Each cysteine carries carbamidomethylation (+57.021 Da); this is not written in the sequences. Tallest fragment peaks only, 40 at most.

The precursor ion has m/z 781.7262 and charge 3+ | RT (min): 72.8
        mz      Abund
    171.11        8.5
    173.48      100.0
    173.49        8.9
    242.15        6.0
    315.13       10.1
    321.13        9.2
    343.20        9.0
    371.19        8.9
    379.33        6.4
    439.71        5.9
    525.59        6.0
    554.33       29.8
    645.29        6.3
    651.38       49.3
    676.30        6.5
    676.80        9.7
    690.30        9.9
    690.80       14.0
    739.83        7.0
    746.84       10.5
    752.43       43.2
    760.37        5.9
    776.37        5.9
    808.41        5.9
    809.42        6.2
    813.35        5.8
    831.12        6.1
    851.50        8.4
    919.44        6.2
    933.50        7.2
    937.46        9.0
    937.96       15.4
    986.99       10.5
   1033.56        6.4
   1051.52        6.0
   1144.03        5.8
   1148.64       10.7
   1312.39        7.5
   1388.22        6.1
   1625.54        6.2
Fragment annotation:
554.33	y6
651.38	y7
752.43	y8
851.50	y9
808.41	y15++
937.46	y17++
986.99	y18++
1051.52	y19++
171.11	b2
242.15	b3
371.19	b4
690.30	b12++
746.84	b13++
343.20	y4-NH3
690.80	b12++ isotope
937.96	y17++ isotope
Best hit: LGAEVEEGRDYCIVTPPPGGVK - 90%
PTMs: only the fixed ones; Calculated monoisotopic mass: 2342.1576 Da; Error: -0.4 ppm; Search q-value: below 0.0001; Source protein: 3-phosphoshikimate 1-carboxyvinyltransferase (CHLRE_03g181300v5, A8JH48); Protein positions: 436-457

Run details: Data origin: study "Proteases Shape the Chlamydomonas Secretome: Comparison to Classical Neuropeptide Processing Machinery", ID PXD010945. Material from Chlamydomonas reinhardtii was analysed. Conditions of this sample: material: soluble secretome of mating gametes; extract: SDS-PAGE gel slice, tryptic digest. Proteins were proteolysed with trypsin. Acquisition: HCD on Orbitrap Fusion.